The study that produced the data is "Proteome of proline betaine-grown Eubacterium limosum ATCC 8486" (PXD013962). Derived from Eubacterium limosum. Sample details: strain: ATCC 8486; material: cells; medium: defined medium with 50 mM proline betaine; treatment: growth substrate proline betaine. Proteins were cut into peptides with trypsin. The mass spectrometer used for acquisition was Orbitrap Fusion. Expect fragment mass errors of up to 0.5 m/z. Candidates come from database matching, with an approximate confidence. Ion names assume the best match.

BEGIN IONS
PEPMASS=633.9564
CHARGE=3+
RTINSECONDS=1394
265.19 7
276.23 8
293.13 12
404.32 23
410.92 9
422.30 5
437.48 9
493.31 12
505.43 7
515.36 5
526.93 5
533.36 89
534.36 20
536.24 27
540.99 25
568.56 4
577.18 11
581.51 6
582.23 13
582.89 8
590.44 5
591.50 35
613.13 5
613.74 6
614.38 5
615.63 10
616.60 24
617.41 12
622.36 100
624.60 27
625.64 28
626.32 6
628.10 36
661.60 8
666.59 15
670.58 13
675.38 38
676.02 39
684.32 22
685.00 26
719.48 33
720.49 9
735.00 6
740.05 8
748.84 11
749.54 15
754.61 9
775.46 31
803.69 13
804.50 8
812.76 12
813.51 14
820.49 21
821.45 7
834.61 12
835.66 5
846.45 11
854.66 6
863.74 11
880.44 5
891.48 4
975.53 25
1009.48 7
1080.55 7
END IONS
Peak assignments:
- y2+ +TR, 276.23
- y3+ +Q, 404.32
- y4+ +E, 533.36
- y6+ +SV, 719.48
- y7+ +T, 820.49
- y7++, 410.92
- y8+ +A, 891.48
- b4++, 265.19
- b7+ +GYM, 880.44
- b8+ +E, 1009.48
- b8++, 505.43
- b9+ +A, 1080.55
- b9++, 540.99
- b10++ +T, 591.50
- b12++ +SV, 684.32
- b13++ +E, 748.84
- b15++ +QT, 863.74
- y4-H2O+, 515.36
- y5-H2O+, 614.38
- y8-H2O++, 437.48
- y13-H2O++, 735.00
- b12-H2O++, 675.38
- b13-H2O++, 740.05
- y14++ or b14++, 812.76
- precursor-H2O+++, 628.10
- y4+ isotope, 534.36
- y6+ isotope, 720.49
- y7+ isotope, 821.45
Likeliest peptide: LYHDGYMEATSVEQTR
Match confidence: near certain, 99%
Modifications: none
Chemical formula: C81H122N22O29S
Precursor error: +0.3 ppm
Intensity explained: 45%
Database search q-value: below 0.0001
Residues the ladder does not order: L1-D4, G5-M7, S11-V12